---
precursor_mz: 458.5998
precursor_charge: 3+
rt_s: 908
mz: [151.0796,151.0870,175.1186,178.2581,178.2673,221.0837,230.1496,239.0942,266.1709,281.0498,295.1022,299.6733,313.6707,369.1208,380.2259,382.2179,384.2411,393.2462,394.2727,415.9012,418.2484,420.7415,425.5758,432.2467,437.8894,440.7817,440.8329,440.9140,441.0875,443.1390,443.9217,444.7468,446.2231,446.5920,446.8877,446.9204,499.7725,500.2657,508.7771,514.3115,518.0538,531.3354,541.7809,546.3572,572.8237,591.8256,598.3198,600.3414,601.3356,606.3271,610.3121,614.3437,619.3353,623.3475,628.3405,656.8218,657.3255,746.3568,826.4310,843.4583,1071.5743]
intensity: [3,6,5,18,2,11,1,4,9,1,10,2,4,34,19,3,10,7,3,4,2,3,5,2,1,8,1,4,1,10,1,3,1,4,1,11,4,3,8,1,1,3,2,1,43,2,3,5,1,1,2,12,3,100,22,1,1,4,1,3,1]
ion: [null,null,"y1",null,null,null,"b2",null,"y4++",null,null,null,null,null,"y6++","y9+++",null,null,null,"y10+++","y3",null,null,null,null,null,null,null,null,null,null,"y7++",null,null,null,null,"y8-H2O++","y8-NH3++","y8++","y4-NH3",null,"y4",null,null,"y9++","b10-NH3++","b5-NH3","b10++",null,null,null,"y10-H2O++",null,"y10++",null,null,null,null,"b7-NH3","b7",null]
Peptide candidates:
1. KTKQEVEISRR (99%)
Molecular formula: C57H104N20O19
Calculated mass: 1372.7787 Da
Error: -0.8 ppm
Matched intensity: 53%
Bonds covered: 8 of 10
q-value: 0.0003
Species: Homo sapiens
Order not fixed by the main ion series: V6-E7, S9-R10

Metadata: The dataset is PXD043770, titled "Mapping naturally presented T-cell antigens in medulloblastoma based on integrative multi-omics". The specimen is from Homo sapiens. Experimental condition: material: brain tumor tissue; clinical group: medulloblastoma; extract: HLA class I immunoprecipitation (W6/32). These are peptides measured without any protease digest. Acquisition: CID on Orbitrap Fusion Lumos.